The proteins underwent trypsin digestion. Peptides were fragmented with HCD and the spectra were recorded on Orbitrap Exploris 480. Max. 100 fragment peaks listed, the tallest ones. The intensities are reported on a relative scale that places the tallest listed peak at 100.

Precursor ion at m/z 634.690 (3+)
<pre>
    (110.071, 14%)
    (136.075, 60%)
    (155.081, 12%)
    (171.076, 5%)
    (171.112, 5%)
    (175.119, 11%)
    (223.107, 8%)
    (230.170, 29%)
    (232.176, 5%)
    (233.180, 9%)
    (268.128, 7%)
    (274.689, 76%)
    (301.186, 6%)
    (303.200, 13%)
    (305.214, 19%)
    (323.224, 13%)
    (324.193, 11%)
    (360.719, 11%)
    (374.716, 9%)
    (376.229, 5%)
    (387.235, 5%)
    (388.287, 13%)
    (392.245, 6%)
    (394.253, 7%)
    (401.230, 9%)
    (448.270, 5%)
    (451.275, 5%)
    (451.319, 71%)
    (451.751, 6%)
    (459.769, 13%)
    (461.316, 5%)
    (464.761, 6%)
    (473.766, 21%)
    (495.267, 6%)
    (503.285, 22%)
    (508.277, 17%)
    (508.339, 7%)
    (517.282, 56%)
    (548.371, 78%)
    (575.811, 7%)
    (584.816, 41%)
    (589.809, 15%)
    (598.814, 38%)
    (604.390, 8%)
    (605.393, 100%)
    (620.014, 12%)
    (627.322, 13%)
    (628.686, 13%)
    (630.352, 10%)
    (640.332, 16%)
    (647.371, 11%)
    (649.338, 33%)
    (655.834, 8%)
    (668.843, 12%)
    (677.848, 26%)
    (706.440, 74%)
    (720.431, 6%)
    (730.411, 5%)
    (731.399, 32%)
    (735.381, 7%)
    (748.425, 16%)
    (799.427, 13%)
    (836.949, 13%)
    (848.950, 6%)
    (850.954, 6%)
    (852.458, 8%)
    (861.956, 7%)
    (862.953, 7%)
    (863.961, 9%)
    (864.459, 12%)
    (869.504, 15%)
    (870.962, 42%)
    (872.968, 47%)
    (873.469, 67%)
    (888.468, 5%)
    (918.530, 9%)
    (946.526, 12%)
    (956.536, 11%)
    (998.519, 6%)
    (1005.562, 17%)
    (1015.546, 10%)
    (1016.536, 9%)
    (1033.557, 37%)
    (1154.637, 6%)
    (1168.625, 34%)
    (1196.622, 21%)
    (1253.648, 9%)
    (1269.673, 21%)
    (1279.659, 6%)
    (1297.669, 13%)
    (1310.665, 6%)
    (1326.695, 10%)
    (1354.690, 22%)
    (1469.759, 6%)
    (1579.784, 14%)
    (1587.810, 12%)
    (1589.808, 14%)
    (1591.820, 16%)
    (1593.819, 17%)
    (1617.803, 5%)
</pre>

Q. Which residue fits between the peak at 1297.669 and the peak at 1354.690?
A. The gap equals 57.021 and corresponds to glycine (G), which has a residue mass of 57.021.

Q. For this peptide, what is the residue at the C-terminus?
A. That is lysine (K).

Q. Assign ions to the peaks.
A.
451.319: y1
548.371: y2
274.689: y2²⁺
605.393: y3
303.200: y3²⁺
706.440: y4
869.504: y5
956.536: y6
1154.637: y8
461.316: b1
324.193: b3²⁺
748.425: b4
374.716: b4²⁺
946.526: b6
473.766: b6²⁺
1033.557: b7
517.282: b7²⁺
1196.622: b8
598.814: b8²⁺
1297.669: b9
649.338: b9²⁺
1354.690: b10
677.848: b10²⁺
630.352: b3-NH3
730.411: b4-H2O
731.399: b4-NH3
464.761: b6-H2O²⁺
1015.546: b7-H2O
1016.536: b7-NH3
508.277: b7-H2O²⁺
589.809: b8-H2O²⁺
1279.659: b9-H2O
640.332: b9-H2O²⁺
668.843: b10-H2O²⁺
720.431: a4
918.530: a6
1005.562: a7
1168.625: a8
1269.673: a9
1326.695: a10
628.686: precursor-H2O³⁺
155.081: internal GP
136.075: imm(Y)
305.214: intact tag

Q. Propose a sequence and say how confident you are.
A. [TMTpro]-RGETPTSYTGPK[TMTpro]
Confidence: confident
Close rivals: n/a